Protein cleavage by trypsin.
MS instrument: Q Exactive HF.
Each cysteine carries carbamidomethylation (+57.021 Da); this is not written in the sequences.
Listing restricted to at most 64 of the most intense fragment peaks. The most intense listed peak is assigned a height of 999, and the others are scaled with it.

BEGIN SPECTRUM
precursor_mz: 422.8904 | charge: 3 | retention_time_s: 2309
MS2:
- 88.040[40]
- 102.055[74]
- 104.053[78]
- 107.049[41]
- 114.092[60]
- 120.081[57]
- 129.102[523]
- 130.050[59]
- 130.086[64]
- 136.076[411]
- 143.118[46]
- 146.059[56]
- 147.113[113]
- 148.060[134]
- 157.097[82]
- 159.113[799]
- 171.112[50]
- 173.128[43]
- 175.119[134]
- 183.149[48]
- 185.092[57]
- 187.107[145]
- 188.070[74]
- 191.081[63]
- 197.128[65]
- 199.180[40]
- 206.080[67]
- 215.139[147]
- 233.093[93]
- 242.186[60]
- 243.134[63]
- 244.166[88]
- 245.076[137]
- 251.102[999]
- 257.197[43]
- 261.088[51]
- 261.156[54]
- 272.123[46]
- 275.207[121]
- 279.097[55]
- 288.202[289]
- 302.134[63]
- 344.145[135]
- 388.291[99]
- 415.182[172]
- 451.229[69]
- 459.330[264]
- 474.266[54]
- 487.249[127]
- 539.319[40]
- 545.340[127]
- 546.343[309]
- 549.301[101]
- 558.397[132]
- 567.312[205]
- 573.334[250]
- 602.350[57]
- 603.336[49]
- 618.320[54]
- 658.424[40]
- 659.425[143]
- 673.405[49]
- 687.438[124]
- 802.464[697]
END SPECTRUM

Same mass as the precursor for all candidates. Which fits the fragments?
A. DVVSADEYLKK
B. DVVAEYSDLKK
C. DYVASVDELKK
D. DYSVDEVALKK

(D)
b and y ions matched to peaks: 3 for A, 3 for B, 4 for C and 8 for D.

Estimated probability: 0.99
Peak assignments:
ion	m/z
y1	147.11
y2	275.21
y3	388.29
y4	459.33
y5	558.40
y6	687.44
y7	802.46
b2	279.10
y1-H2O	129.10
y1-NH3	130.09
y2-H2O	257.20
y10-H2O++	567.31
b2-H2O	261.09
a1	88.04
a2	251.10
int. SVD	302.13
int. VDE	344.15
int. DEVA	415.18
immonium E	102.06
immonium Y	136.08